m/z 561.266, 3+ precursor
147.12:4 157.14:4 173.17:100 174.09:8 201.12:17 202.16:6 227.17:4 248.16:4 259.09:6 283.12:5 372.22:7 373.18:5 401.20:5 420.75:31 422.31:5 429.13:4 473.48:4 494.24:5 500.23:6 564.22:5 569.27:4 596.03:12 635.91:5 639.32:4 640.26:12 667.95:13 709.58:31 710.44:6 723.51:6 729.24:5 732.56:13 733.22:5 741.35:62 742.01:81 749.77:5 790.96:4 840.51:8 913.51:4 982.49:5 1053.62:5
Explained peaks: 147.12 [y1 +K]; 248.16 [y2 +T]; 422.31 [y4 +SS]; 569.27 [y5 +M(+15.99)]; 640.26 [y6 +A]; 982.49 [y9 +DNL]; 1053.62 [y10 +A]; 596.03 [y11 2+ +H]; 639.32 [y12 2+ +S]; 667.95 [y13 2+ +G]; 741.35 [y14 2+ +F]; 790.96 [y15 2+ +V]; 201.12 [b2 +TV]; 420.75 [y12-H2O 3+]; 732.56 [y14-H2O 2+]; 173.17 [a2]
Likeliest peptide: TVFGSHADNLAM(+15.99)SSTK
Est. probability: 99%
Modified residues: oxidation on M12; Elemental formula: C70H112N20O26S; Calculated monoisotopic mass: 1680.7777 Da; Explained intensity: 56%; Backbone bonds with an ion: 12 of 15; Neutral mass: 1680.776 Da; Residues the ladder does not order: D8-L10

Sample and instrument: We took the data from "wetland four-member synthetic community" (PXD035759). For digestion, trypsin was used. Run on LTQ Orbitrap Elite, fragmented with HCD. The fragment scans are low resolution (about ±0.5 m/z).